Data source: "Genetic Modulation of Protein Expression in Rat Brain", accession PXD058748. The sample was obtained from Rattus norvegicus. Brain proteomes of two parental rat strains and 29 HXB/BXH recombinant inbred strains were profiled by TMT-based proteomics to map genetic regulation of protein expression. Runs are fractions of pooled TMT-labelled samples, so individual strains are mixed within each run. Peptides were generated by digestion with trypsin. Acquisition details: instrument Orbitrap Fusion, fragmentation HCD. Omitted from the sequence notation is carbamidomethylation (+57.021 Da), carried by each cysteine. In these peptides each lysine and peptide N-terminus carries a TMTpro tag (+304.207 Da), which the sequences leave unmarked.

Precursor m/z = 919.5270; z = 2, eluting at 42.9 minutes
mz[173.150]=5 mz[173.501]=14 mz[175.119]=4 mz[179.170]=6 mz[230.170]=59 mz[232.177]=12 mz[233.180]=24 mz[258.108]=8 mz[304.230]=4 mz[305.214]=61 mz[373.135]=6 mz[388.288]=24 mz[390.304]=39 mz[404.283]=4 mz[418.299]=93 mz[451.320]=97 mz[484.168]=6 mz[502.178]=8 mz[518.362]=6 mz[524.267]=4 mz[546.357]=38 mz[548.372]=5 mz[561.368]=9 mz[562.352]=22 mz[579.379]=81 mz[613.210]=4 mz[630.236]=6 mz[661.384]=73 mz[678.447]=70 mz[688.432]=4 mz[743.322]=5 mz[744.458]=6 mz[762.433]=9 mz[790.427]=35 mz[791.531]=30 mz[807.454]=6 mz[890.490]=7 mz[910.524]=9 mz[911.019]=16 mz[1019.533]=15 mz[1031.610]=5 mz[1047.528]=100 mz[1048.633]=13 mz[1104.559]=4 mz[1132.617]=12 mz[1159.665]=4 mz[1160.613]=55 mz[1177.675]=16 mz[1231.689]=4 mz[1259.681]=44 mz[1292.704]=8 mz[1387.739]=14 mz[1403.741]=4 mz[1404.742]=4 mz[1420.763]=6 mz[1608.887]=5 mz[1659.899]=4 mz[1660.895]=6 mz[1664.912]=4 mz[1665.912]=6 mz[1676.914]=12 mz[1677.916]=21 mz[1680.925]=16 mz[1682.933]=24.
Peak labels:
  1047.53 b6
  451.32 y1
  418.30 b1
  579.38 y2
  661.38 b3
  678.45 y3
  305.21 tag ion
  1160.61 b7
  1259.68 b8
  390.30 a1
  546.36 b2
  790.43 b4
  791.53 y4
  562.35 y2-17
  1177.68 y7
  911.02 precursor-17^2
  1019.53 a6
  1387.74 b9
  1048.63 y6
  1132.62 a7
  561.37 y2-18
  910.52 precursor-18^2
  762.43 a4
  258.11 internal EQ
  502.18 internal DEQE
  1292.70 y8
  1420.76 y9
  373.14 internal QDE
  518.36 a2
  1031.61 y6-17
  1231.69 a8
  1159.67 y7-18
  1404.74 y9-17 iso1
  1403.74 y9-17
Shortlist:
1) LQDEQEIVQK - 0.99
Modified residues: only the fixed ones; Molecular formula: C68[13C]14H138N16[15N]4O26; Mass error: -2.6 ppm; Bond coverage: 8 of 9; Taxon: Rattus norvegicus